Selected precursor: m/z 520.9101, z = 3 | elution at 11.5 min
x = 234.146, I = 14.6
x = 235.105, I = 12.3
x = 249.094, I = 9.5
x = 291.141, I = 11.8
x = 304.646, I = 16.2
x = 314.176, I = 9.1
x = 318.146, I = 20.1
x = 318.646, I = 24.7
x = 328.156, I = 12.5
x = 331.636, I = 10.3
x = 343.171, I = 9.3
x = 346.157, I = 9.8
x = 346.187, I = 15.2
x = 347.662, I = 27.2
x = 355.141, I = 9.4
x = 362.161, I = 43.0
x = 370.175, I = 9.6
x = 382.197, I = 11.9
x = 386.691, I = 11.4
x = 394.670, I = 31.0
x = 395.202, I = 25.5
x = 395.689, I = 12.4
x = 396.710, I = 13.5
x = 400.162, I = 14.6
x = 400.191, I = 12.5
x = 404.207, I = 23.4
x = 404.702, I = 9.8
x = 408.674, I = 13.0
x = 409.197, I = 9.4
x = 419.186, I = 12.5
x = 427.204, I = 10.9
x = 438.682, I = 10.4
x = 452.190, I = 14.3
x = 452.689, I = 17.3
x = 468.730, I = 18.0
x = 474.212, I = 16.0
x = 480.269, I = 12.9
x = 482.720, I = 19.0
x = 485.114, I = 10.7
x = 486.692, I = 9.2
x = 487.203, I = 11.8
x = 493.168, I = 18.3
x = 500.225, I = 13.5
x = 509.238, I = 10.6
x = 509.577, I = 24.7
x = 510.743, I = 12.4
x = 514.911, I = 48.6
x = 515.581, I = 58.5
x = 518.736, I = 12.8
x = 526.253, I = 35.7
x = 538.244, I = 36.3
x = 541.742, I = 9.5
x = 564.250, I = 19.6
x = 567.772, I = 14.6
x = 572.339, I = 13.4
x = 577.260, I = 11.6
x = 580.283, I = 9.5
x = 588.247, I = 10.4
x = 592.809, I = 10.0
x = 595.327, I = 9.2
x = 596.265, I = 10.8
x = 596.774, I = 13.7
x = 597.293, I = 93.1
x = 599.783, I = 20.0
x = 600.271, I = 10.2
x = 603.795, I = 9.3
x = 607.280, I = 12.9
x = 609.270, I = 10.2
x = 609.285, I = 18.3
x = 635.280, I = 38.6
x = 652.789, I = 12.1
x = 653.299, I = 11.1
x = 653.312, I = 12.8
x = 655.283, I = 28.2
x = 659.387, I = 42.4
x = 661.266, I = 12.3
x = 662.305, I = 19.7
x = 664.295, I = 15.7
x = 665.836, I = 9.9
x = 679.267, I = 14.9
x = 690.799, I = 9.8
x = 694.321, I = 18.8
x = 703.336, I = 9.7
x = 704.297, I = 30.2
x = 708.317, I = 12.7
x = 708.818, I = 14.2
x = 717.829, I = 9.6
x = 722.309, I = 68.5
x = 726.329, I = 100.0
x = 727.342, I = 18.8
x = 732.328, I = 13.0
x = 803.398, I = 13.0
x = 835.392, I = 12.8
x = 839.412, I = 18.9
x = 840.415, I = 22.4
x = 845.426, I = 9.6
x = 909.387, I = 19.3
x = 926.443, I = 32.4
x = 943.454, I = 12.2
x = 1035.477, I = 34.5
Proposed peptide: [Glu->pyro-Glu]-EKEEHSIEAYESK - 65%
Neutral mass: 1559.708 Da
Matched peaks: 234.15 = y2 +SK, 526.25 = y4 +YE, 597.29 = y5 +A, 726.33 = y6 +E, 839.41 = y7 +I, 926.44 = y8 +S, 596.77 = y10++ +EH, 635.28 = b5, 318.15 = b5++, 722.31 = b6 +S, 835.39 = b7 +I, 482.72 = b8++ +E, 1035.48 = b9 +A, 599.78 = b10++ +Y, 664.30 = b11++ +E, 346.16 = y3-NH3, 708.32 = y6-H2O, 652.79 = y11-NH3++, 704.30 = b6-H2O, 409.20 = b7-H2O++, 474.21 = b8-NH3++, 509.24 = b9-H2O++, 655.28 = b11-H2O++, 607.28 = a5, 694.32 = a6, 514.91 = p-H2O+++

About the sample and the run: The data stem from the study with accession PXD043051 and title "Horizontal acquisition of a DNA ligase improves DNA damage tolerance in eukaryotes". Sample species: Adineta vaga. Soluble protein extraction by Dounce lysis, dialysis, FASP tryptic digestion, nanoUHPLC (C18 25 cm) on timsTOF Pro (Bruker) nanoLC-MS/MS. Conditions of this sample: material: whole animal soluble protein extract. Proteins were proteolysed with trypsin. The instrument in this experiment was timsTOF Pro.